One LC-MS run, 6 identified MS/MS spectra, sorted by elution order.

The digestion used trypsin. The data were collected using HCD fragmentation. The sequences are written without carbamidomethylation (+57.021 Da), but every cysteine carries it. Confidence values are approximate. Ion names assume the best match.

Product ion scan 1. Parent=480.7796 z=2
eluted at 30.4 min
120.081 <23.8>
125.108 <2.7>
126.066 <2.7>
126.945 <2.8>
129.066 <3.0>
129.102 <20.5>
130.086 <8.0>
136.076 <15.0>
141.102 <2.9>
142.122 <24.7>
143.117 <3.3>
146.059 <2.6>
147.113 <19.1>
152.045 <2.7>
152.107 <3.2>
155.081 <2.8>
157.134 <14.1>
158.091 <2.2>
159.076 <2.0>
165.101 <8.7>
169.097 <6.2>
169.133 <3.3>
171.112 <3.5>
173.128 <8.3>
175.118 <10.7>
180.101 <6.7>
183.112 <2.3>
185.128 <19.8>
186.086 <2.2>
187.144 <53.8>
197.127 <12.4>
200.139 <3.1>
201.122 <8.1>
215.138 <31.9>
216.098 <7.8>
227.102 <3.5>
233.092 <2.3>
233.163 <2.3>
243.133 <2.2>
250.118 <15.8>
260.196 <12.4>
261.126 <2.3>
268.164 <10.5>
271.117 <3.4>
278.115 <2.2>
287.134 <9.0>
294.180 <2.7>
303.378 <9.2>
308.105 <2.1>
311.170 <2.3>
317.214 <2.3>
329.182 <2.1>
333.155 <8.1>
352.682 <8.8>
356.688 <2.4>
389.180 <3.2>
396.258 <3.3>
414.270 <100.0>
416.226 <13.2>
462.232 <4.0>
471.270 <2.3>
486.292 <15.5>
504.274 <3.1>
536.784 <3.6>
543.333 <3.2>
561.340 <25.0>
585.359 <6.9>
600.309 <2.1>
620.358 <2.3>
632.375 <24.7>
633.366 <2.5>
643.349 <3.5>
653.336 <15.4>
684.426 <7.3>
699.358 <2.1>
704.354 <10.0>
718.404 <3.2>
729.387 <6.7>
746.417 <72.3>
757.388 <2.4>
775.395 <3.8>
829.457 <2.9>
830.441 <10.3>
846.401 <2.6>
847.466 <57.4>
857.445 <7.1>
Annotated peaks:
imm. F: 120.08
y(1)-H2O: 129.10
y(1)-NH3: 130.09
int. GL-CO: 143.12
y(1): 147.11
int. PG: 155.08
int. NA-CO: 158.09
int. GL: 171.11
int. NA: 186.09
a(2): 187.14
b(2)-H2O: 197.13
b(2): 215.14
int. TN: 216.10
y(2): 260.20
int. PGL: 268.16
int. TNA: 287.13
b(3)-H2O: 311.17
y(3): 317.21
b(3): 329.18
int. NAF: 333.16
y(4)-H2O: 396.26
y(4): 414.27
y(5): 561.34
y(6): 632.38
y(7)-NH3: 729.39
y(7): 746.42
y(8)-H2O: 829.46
y(8)-NH3: 830.44
y(8): 847.47
Candidates, best first:
* ITNAFPGLK (0.99)
Share of listed intensity explained: 62% | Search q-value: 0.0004 | Protein: beta-N-acetylhexosaminidase (hex, A0A2B4RQW5) | Cleavage: one end was not made by the enzyme | Residues whose order the peaks leave open: none

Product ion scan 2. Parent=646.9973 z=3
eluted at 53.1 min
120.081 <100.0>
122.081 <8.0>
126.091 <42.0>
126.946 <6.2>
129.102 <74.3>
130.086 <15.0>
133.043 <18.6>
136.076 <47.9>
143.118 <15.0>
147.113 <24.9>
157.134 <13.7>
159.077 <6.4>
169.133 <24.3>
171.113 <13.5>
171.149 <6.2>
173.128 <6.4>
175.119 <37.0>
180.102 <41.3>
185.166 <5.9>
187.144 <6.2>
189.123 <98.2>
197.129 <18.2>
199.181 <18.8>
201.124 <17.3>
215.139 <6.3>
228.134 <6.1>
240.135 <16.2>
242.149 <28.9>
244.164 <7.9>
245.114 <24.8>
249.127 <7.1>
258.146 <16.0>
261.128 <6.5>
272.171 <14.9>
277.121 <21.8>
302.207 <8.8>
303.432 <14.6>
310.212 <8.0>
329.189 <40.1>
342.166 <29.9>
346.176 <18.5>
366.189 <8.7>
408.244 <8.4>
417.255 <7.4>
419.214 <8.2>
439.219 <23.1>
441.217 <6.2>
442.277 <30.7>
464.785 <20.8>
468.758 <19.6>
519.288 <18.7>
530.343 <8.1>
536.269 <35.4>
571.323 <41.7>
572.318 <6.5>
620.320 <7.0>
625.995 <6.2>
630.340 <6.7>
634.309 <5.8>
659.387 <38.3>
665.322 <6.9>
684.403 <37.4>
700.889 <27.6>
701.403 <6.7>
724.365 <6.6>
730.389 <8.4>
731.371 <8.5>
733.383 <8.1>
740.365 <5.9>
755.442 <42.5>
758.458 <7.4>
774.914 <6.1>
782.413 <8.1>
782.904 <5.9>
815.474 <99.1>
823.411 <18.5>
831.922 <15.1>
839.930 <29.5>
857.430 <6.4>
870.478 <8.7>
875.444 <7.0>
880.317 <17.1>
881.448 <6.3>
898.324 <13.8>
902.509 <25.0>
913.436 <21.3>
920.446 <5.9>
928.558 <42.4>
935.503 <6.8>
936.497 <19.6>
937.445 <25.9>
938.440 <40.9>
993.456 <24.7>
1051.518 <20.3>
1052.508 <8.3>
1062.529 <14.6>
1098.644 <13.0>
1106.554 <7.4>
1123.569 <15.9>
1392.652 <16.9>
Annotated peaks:
y(1): 175.12
b(2)-CH4SO: 197.13
b(2): 261.13
y(7) 2+: 408.24
y(3): 417.26
y(8) 2+: 464.79
y(4): 530.34
y(5): 659.39
y(14) 2+: 700.89
y(6): 758.46
y(15) 2+: 782.41
y(7): 815.47
y(16) 2+: 839.93
b(9)-H2O: 880.32
y(17)-CH4SO 2+: 881.45
b(9): 898.32
y(17) 2+: 913.44
y(8): 928.56
y(10): 1098.64
Candidates, best first:
* IM(+15.99)DM(+31.99)GSGTGLLGVELNKR (0.90)
Share of listed intensity explained: 22% | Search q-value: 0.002 | Residues whose order the peaks leave open: G5-T8, N16-K17

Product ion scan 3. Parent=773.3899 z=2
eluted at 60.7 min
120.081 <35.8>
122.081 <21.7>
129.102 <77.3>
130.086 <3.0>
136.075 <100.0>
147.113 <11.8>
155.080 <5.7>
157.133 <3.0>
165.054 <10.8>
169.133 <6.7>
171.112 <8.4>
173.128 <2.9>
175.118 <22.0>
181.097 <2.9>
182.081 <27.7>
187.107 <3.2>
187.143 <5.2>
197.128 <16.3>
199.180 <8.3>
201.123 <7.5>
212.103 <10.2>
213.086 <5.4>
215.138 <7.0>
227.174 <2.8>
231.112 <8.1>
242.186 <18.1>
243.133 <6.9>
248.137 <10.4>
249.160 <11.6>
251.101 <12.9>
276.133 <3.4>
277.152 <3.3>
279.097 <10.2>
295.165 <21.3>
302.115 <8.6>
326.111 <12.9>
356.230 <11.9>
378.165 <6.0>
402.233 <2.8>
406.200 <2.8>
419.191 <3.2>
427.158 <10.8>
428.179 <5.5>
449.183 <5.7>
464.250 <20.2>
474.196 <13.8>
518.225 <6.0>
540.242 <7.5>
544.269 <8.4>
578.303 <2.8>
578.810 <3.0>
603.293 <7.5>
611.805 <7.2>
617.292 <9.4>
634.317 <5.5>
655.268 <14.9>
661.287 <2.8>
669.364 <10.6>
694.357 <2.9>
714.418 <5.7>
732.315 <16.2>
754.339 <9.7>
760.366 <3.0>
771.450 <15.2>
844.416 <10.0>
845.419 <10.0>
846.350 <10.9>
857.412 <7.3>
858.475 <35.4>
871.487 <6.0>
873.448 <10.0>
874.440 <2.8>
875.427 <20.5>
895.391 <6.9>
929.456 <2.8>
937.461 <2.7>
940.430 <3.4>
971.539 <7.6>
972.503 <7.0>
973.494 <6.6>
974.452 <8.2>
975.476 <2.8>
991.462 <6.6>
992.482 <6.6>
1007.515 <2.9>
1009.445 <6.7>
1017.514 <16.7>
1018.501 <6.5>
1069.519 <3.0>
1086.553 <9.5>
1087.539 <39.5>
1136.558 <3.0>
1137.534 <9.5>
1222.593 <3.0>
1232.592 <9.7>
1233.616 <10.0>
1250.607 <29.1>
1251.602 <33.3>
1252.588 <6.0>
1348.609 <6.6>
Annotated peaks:
imm. F: 120.08
imm. Y: 136.08
y(1): 182.08
b(2): 242.19
y(2)-H2O: 277.15
y(2): 295.17
b(3): 356.23
int. VDY: 378.17
int. DGFV: 419.19
int. NPTD: 428.18
int. PTDGF: 518.23
b(10) 2+: 544.27
b(11)-NH3 2+: 617.29
b(6): 669.36
b(8): 873.45
b(9): 972.50
b(10)-H2O: 1069.52
b(10): 1087.54
b(11)-H2O: 1232.59
b(11): 1250.61
b(11) iso1: 1251.60
Candidates, best first:
* LKNPTDGFVDYIY as its M+1 isotope (0.99)
Share of listed intensity explained: 36% | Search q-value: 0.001 | Residues whose order the peaks leave open: L1-K2, P4-D6, G7-F8

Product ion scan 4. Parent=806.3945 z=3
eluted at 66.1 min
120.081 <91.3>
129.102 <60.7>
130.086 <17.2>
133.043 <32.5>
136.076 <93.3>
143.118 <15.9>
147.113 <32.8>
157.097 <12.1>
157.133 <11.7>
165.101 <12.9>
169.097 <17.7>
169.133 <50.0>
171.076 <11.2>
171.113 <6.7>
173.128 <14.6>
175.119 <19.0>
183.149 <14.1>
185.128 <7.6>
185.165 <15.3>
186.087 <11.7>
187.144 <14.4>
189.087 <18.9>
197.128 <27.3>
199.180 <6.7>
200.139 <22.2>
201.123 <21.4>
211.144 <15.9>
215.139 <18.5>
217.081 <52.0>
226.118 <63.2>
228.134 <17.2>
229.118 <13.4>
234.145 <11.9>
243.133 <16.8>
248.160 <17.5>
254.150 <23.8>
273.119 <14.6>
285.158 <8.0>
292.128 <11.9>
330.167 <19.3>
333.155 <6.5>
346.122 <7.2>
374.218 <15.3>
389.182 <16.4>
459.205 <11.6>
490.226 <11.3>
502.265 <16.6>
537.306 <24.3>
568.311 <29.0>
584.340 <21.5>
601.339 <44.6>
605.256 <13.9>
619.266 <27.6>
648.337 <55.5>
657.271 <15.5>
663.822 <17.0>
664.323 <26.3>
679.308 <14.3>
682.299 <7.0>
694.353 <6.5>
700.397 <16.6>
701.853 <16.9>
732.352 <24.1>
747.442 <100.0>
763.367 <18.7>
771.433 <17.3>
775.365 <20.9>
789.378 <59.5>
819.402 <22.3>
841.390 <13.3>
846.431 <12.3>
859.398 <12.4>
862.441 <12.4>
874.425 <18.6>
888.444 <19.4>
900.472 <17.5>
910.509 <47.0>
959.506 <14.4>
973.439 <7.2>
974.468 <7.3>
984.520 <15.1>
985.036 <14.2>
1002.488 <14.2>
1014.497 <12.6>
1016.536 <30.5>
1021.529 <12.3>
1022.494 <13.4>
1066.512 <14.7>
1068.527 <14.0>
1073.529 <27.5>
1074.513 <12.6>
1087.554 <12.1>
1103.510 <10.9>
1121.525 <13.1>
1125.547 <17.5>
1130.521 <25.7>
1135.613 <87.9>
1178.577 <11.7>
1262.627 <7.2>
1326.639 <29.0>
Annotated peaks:
imm. F: 120.08
y(1)-H2O: 129.10
y(1)-NH3: 130.09
imm. C(cam): 133.04
imm. Y: 136.08
y(1): 147.11
a(2): 189.09
b(2): 217.08
b(3): 330.17
int. ANF: 333.16
int. SEE: 346.12
y(6) 2+: 374.22
int. PQY: 389.18
int. ELSE: 459.21
int. QYPI: 502.27
y(4): 537.31
y(9) 2+: 568.31
y(10) 2+: 648.34
b(6)-H2O: 657.27
y(6): 747.44
b(8)-H2O: 841.39
b(8): 859.40
y(14)-NH3 2+: 862.44
y(7): 910.51
b(9): 973.44
y(8)-NH3: 1021.53
b(10)-NH3: 1103.51
y(9): 1135.61
Candidates, best first:
* SELSEELANFCPQYPIYQVK as its M+2 isotope (0.98)
Share of listed intensity explained: 41% | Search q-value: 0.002 | Residues whose order the peaks leave open: S1-E2, S4-A8, P12-Q13, P15-I16, Y17-V19

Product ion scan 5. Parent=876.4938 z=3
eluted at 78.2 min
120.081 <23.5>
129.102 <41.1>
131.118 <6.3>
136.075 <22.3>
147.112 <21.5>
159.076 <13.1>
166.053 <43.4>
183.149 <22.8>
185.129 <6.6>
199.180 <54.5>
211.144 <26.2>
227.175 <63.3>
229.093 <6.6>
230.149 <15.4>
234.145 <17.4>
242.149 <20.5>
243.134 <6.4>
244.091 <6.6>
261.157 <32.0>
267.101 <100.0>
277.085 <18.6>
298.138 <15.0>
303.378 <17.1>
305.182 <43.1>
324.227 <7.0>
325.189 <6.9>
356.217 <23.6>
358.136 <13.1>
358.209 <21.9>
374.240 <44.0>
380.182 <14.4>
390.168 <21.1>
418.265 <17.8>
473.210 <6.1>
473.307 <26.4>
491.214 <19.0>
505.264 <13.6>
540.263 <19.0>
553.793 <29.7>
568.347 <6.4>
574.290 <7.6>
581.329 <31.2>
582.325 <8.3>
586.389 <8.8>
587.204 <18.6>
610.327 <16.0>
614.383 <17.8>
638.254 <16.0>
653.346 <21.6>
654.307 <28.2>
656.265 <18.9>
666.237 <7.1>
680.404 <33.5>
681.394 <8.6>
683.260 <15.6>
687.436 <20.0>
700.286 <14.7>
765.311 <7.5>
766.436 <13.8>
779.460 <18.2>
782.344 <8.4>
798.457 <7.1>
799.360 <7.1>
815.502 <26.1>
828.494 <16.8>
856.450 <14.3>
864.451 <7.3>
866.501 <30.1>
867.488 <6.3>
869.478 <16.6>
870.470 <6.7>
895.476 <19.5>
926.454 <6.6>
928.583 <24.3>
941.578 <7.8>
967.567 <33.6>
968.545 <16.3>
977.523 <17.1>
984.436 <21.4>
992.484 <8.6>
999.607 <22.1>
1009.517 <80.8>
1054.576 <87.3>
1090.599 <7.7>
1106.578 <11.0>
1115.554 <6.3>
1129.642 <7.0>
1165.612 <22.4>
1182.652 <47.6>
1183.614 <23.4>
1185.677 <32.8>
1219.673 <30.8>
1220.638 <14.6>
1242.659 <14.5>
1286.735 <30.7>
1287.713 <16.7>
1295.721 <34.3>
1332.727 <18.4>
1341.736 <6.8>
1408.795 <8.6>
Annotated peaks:
y(1)-H2O: 129.10
imm. Y: 136.08
y(1): 147.11
a(2): 199.18
b(2): 227.18
y(2): 234.15
int. PEA: 298.14
y(3): 305.18
int. PLL: 324.23
int. NPL: 325.19
b(3): 356.22
y(4): 418.27
int. PEALE: 540.26
y(5): 581.33
b(6): 653.35
int. PEALEN: 654.31
y(6): 680.40
b(7): 766.44
y(7): 779.46
y(8): 866.50
b(8): 895.48
b(9)-NH3: 992.48
b(9): 1009.52
y(10): 1054.58
b(10): 1106.58
y(11)-NH3: 1165.61
y(11): 1182.65
b(11): 1219.67
y(12): 1295.72
b(12): 1332.73
y(13): 1408.80
Candidates, best first:
* LLEPEALENPLLLQSTSVVYIASK (0.99)
Share of listed intensity explained: 43% | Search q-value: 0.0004 | Residues whose order the peaks leave open: P4-A6, S15-T16

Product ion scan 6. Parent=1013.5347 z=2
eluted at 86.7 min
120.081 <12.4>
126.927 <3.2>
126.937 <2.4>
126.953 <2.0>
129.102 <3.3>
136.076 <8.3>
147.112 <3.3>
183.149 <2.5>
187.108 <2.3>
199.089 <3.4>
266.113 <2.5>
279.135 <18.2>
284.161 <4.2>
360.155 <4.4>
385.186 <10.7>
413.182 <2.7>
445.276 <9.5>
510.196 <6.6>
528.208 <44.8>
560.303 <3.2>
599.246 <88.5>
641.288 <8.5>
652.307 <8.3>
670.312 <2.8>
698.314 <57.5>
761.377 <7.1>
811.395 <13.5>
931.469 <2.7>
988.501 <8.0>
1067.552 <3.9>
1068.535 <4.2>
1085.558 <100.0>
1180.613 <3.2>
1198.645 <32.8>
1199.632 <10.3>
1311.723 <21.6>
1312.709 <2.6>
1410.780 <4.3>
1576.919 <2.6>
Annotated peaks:
imm. F: 120.08
y(1)-H2O: 129.10
y(1): 147.11
b(3)-NH3: 266.11
int. PFD: 360.16
b(4)-NH3: 413.18
y(4): 445.28
b(5)-NH3: 528.21
y(5): 560.30
b(6)-NH3: 599.25
b(7)-NH3: 698.31
y(8): 761.38
b(8)-NH3: 811.40
y(11): 988.50
y(12)-H2O: 1067.55
y(12)-NH3: 1068.54
y(12): 1085.56
y(13): 1198.65
y(14): 1311.72
y(15): 1410.78
Candidates, best first:
* QGPFDAVILPGGLGGSN(+0.98)NLAK (0.95)
Share of listed intensity explained: 80% | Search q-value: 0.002 | Residues whose order the peaks leave open: Q1-A6, G11-L13, G14-S16, N18-A20